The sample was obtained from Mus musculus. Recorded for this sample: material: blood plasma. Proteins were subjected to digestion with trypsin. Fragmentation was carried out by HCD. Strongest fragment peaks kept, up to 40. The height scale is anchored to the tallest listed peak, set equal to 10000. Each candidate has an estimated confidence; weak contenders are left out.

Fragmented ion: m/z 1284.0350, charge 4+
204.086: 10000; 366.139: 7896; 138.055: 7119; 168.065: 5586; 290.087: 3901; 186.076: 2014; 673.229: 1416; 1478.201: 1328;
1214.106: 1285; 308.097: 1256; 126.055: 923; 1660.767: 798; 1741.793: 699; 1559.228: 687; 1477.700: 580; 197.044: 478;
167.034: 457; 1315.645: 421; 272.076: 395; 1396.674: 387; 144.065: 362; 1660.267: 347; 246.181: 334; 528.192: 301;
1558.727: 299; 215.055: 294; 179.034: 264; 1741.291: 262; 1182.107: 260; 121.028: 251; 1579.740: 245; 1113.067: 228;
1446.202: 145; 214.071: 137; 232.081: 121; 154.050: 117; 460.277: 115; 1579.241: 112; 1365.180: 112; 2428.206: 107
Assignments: nothing assigned
Best candidate: unknown
Neutral mass: 5132.111 Da